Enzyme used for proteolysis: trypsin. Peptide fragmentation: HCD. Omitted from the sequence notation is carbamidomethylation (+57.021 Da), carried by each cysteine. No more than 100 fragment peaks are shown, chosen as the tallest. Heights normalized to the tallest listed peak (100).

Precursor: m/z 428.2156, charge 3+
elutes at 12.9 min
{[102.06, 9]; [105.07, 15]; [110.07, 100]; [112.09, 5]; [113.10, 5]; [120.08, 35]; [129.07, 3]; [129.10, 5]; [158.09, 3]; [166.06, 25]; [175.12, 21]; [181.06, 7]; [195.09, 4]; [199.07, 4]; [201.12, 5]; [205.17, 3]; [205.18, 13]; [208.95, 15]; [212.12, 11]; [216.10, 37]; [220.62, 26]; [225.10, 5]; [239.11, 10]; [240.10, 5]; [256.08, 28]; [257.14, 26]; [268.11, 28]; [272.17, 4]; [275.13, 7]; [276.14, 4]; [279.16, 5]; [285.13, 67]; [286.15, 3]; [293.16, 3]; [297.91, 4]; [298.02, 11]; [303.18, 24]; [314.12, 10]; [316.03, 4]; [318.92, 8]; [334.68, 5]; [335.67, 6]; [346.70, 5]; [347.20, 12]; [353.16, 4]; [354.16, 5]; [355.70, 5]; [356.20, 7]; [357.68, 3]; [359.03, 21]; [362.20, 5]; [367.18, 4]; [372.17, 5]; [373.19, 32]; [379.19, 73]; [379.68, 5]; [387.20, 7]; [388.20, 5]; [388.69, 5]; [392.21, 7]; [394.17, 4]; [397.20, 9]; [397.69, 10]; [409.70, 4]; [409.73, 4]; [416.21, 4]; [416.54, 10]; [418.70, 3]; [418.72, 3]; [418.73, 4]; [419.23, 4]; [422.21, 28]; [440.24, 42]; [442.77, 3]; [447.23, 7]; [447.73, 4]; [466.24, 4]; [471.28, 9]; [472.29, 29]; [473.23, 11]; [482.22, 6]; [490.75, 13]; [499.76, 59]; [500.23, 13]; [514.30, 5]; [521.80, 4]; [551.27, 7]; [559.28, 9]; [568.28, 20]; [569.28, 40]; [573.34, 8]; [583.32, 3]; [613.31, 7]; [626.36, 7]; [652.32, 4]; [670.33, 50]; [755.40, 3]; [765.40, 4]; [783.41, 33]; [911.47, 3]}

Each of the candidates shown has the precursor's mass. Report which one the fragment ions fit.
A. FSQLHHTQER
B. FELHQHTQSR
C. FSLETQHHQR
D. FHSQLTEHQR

The answer is D, FHSQLTEHQR. Count the b and y ions that match: 5 for A, 2 for B, 6 for C and 17 for D.

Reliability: 99%
Interpreted peaks:
102.06: E immonium
110.07: H immonium
112.09: R-NH3 immonium
120.08: F immonium
158.09: y1-NH3
175.12: y1
216.10: internal SQ
220.62: y3 2+
225.10: internal HS
257.14: a2
276.14: y4-H2O 2+
285.13: b2
286.15: y2-NH3
303.18: y2
335.67: y5 2+
353.16: internal HSQ
354.16: b3-H2O
357.68: b6 2+
372.17: b3
379.19: y9 3+
392.21: y6 2+
440.24: y3
447.23: y7-H2O 2+
447.73: y7-NH3 2+
466.24: internal HSQL
482.22: b4-H2O
490.75: y8-H2O 2+
499.76: y8 2+
500.23: b4
551.27: y4-H2O
559.28: y9-H2O 2+
568.28: y9 2+
569.28: y4
613.31: b5
652.32: y5-H2O
670.33: y5
765.40: y6-H2O
783.41: y6
911.47: y7